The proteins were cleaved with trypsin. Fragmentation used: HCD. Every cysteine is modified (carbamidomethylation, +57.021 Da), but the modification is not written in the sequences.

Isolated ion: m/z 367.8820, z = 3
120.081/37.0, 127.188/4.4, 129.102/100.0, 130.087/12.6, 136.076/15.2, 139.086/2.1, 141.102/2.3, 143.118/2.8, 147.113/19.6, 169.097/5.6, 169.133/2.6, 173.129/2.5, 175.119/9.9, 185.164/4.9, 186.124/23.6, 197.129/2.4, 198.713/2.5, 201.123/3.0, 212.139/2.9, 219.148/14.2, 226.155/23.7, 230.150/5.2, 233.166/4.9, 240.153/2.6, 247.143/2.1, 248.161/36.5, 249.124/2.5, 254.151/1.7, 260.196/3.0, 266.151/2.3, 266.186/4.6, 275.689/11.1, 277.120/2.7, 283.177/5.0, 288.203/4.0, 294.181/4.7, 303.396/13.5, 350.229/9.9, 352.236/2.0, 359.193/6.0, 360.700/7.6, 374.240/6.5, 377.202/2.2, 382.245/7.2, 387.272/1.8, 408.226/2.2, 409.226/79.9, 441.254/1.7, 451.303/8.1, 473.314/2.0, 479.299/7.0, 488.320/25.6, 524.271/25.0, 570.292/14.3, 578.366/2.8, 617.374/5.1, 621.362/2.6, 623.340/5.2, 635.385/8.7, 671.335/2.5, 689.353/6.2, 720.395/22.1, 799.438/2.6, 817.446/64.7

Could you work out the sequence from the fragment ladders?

With m/z 367.8820 and charge 3+, the precursor has a neutral mass of 1100.624 Da.

The y ladder begins at 19.018 (water plus a proton) and is read from the C-terminus:
y1 147.113: +128.095 = K
y2 248.161: +101.048 = T
y3 377.202: +129.041 = E
y4 524.271: +147.069 = F
y5 623.340: +99.069 = V
y6 720.395: +97.055 = P
y7 817.446: +97.051 = P
Going from the last y ion to the whole peptide (MH+): 284.19 = a gap that fits K + R (order open)

For the b series, read from the N-terminus and start from a proton (1.007):
b ion 382.245: +381.238 = a gap of unknown composition
b ion 479.299: +97.054 = P
b ion 578.366: +99.067 = V

So far the sequence reads <284.19>PPVFETK, with masses in place of the unread parts.

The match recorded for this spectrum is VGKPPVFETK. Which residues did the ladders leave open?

284.19 = VGK (calculated 284.185)
The whole peptide comes to 1100.623 Da, against 1100.624 measured.

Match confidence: confident
Matched peaks: 147.113 = y1 +K; 248.161 = y2 +T; 377.202 = y3 +E; 524.271 = y4 +F; 623.340 = y5 +V; 720.395 = y6 +P; 360.700 = y6++; 817.446 = y7 +P; 409.226 = y7++; 382.245 = b4; 479.299 = b5 +P; 240.153 = b5++; 578.366 = b6 +V; 130.087 = y1-NH3; 230.150 = y2-H2O; 359.193 = y3-H2O; 799.438 = y7-H2O; 139.086 = b2-H2O; 129.102 = a2; 451.303 = a5; 169.133 = int PV-CO; 186.124 = int GK; 197.129 = int PV; 219.148 = int VF-CO; 226.155 = int KP; 247.143 = int VF; 249.124 = int FE-CO; 277.120 = int FE; 283.177 = int GKP; 294.181 = int PPV; 570.292 = int PPVFE; 671.335 = int PPVFET; 120.081 = F immonium